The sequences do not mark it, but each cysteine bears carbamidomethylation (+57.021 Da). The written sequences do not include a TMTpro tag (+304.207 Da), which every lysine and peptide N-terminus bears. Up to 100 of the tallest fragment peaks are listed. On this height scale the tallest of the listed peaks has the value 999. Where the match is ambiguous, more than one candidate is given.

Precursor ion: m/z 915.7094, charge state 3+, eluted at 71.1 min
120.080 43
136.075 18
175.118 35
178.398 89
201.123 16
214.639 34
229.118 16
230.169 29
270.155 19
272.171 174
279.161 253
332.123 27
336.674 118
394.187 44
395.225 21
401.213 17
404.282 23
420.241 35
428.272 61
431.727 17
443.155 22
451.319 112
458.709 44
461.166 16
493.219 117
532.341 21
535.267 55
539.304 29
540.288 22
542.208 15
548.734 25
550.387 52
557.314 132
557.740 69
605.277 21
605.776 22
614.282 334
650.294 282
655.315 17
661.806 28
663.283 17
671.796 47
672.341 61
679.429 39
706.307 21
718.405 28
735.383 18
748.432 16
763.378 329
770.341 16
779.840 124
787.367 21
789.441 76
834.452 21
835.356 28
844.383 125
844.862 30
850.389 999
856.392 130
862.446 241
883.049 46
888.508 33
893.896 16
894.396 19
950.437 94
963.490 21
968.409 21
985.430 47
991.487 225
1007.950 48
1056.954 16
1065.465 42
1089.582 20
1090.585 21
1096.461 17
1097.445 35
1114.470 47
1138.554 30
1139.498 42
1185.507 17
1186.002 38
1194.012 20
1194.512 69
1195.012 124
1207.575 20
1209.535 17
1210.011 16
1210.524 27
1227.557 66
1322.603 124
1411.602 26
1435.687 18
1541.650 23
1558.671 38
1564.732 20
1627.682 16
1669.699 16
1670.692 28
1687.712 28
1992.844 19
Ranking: {"DDDLVEFS[+79.9663]DLES[+79.9663]EDDERPR": "confident, 99%"}
Formula: C101[13C]7H168N26[15N]2O51P2
Mass error: -0.0 ppm
Intensity explained: 52%
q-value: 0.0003
Protein: Chromodomain-helicase-DNA-binding protein 8 (CHD8, Q9HCK8)
Residues: 1413-1431
Organism: Homo sapiens
Precursor neutral mass: 2744.106 Da
Order not fixed by the main ion series: S8-E11
Fragment assignments:
mz,ion
175.118,y1 +R
272.171,y2 +P
428.272,y3 +R
214.639,y3++
557.314,y4 +E
279.161,y4++
672.341,y5 +D
336.674,y5++
787.367,y6 +D
394.187,y6++
458.709,y7++ +E
542.208,y8++ +S[+79.9663]
420.241,b1 +D
535.267,b2 +D
650.294,b3 +D
763.378,b4 +L
862.446,b5 +V
991.487,b6 +E
1138.554,b7 +F
539.304,y4-H2O
540.288,y4-NH3
270.155,y4-H2O++
655.315,y5-NH3
770.341,y6-NH3
985.430,y8-H3PO4
493.219,y8-H3PO4++
1114.470,y9-H3PO4
557.740,y9-H3PO4++
1227.557,y10-H3PO4
614.282,y10-H3PO4++
671.796,y11-H3PO4++
1207.575,b8-H3PO4
1322.603,b9-H3PO4
1435.687,b10-H3PO4
1564.732,b11-H3PO4
735.383,a4
834.452,a5
963.490,a6
883.049,precursor-H3PO4+++
201.123,internal DL-CO
229.118,internal DL
120.080,imm(F)

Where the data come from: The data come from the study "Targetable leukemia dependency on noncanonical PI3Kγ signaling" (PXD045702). The sample was taken from Homo sapiens. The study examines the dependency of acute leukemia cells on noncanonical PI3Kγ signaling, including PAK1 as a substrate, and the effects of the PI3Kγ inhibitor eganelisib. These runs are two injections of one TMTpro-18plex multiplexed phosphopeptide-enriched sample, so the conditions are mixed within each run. Conditions of this sample: extract: phosphopeptide enrichment (Fe-NTA). Proteins were digested with trypsin. Instrument: Orbitrap Fusion Lumos; fragmentation: HCD.